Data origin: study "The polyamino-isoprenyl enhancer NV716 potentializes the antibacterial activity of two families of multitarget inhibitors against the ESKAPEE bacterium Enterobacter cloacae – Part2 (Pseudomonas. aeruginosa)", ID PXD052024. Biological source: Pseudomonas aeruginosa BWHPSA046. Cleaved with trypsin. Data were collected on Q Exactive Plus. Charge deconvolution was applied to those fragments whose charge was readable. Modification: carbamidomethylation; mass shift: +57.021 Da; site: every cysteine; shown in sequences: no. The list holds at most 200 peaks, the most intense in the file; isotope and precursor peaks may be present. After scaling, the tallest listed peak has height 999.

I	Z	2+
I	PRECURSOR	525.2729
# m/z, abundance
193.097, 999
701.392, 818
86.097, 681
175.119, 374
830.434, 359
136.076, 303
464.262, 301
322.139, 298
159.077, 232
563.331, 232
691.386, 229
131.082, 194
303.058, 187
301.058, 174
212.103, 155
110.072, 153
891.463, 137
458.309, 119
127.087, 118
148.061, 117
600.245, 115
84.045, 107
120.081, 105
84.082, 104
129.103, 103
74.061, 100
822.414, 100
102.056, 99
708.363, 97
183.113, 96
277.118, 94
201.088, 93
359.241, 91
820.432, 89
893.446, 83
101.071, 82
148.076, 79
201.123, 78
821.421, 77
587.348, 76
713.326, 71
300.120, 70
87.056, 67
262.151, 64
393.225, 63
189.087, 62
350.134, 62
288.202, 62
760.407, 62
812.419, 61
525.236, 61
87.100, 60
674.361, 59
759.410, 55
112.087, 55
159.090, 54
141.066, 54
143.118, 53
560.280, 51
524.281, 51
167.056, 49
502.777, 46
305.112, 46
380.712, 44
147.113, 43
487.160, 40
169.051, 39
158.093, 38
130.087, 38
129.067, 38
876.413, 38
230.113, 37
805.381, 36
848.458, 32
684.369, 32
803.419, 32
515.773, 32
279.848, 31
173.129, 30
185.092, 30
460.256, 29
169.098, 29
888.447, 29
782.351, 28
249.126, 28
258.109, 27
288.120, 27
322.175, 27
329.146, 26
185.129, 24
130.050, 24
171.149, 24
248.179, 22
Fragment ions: imm E-18 at 84.045, imm Q at 101.071, imm E at 102.056, imm R-17 at 112.087, imm F at 120.081, a2 at 131.082, b2-18 at 141.066, y1-17 at 158.093, b2 at 159.077, y1 at 175.119, b3-18 at 212.103, b3 at 230.113, int. SAE at 288.120, int. AEQ at 329.146, y3 at 393.225, y4 at 464.262, y5 at 563.331, y6-17 at 674.361, y6 at 691.386, y7 at 820.432, y8 at 891.463
Assignment: ASAEQVAAFR, near certain
Elemental formula: C45H72N14O15
Calculated mass: 1048.5302 Da
Error: +1.0 ppm
Matched intensity: 26%
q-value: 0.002
Species: Pseudomonas aeruginosa
Measured neutral mass: 1048.531 Da
Residues whose order the peaks leave open: A1-S2, A8-F9